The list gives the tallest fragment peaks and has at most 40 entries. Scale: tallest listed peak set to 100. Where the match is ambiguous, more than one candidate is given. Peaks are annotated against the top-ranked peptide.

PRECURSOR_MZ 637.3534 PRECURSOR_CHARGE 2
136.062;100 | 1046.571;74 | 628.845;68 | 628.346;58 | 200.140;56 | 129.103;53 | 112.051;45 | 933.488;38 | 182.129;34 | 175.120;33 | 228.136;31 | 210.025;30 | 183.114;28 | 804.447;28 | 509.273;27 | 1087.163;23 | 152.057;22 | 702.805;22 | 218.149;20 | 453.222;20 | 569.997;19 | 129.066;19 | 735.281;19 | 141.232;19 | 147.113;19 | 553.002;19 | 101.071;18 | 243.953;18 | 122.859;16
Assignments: 101.071: a1 | 129.103: y1-H2O | 147.113: y1 | 200.140: a2 | 218.149: y2 | 228.136: b2 | 628.346: precursor-H2O++ | 628.845: precursor-NH3++ | 804.447: y7 | 933.488: y8 | 1046.571: y9
Top hit: QVIESEELKAK (confidence 99%)
Modified residues: none
Elemental formula: C55H96N14O20
Precursor mass error: -0.2 ppm
Neutral mass: 1272.692 Da
Residues whose order the peaks leave open: Q1-V2, S5-K9

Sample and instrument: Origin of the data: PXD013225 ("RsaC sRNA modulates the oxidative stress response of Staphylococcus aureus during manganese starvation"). Sample organism: Staphylococcus aureus. Recorded for this sample: material: cytoplasmic proteins; method: label-free nanoLC-MS/MS. The peptides come from proteins digested with trypsin.